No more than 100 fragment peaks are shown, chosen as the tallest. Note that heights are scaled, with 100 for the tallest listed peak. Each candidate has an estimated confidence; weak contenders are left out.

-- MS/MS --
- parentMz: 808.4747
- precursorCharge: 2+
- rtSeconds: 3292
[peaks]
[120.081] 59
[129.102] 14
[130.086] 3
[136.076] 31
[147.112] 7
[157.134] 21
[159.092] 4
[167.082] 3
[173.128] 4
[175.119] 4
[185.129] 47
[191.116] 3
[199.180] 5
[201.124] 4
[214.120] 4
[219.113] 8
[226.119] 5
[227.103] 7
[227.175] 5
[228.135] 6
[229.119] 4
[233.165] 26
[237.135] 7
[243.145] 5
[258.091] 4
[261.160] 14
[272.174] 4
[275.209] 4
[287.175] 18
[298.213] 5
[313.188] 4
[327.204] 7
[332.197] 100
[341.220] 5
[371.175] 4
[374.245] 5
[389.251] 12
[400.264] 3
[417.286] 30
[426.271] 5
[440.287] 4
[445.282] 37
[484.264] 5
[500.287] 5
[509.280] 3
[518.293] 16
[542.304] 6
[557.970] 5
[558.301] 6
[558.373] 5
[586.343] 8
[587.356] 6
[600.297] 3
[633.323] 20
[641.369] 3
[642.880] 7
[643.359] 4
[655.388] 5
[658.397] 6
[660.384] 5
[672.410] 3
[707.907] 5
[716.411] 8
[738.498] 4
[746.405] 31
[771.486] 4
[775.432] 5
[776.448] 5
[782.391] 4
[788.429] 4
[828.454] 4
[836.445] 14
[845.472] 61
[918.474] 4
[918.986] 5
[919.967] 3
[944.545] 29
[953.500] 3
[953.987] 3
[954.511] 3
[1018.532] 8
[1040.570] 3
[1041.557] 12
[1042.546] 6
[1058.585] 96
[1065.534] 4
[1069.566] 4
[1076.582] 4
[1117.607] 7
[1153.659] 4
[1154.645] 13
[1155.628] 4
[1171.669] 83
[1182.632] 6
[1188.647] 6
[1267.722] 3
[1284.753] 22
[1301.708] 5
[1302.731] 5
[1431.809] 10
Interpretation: LAFIINVVLDENKK (very high)
PTMs: none
Elemental formula: C75H126N18O21
Matched intensity: 77%
Bond coverage: 12 of 13
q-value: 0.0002
Species: Anaerostipes caccae
Residues the ladder does not order: L1-A2
Assignments: [(120.081, "imm. F"), (129.102, "y1-H2O"), (130.086, "y1-NH3"), (147.112, "y1"), (157.134, "a2"), (185.129, "b2"), (191.116, "internal-AF-CO"), (199.180, "internal-II-CO"), (201.124, "internal-LD-CO"), (214.120, "internal-NV"), (219.113, "internal-AF"), (227.175, "internal-II"), (228.135, "internal-IN"), (229.119, "internal-LD"), (233.165, "internal-FI-CO"), (243.145, "internal-NK"), (261.160, "internal-FI"), (275.209, "y2"), (313.188, "internal-NVV"), (327.204, "internal-INV"), (332.197, "b3"), (341.220, "internal-IIN"), (374.245, "internal-FII"), (389.251, "y3"), (417.286, "a4"), (426.271, "internal-INVV"), (440.287, "internal-IINV"), (445.282, "b4"), (500.287, "y4-H2O"), (518.293, "y4"), (558.373, "b5"), (586.343, "y10^2"), (633.323, "y5"), (642.880, "y11^2"), (655.388, "b6-NH3"), (672.410, "b6"), (707.907, "y12-NH3^2"), (716.411, "y12^2"), (746.405, "y6"), (771.486, "b7"), (828.454, "y7-NH3"), (845.472, "y7"), (944.545, "y8"), (1040.570, "y9-H2O"), (1041.557, "y9-NH3"), (1058.585, "y9"), (1153.659, "y10-H2O"), (1154.645, "y10-NH3"), (1171.669, "y10"), (1267.722, "y11-NH3"), (1284.753, "y11"), (1431.809, "y12")]

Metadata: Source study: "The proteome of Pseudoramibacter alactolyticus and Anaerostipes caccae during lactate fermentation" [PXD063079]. Organisms in this study: Anaerostipes caccae and Pseudoramibacter alactolyticus. Mid-exponential cell pellets lysed by bead beating in deoxycholate/B-PER, TCA precipitation, reduction/alkylation, trypsin digestion, C18 tip cleanup; label-free nanoLC-MS/MS on Q Exactive, C18, positive mode, Top10 DDA. Peptides were produced with trypsin as the protease. The mass spectrometer used was Q Exactive, with HCD as the fragmentation method.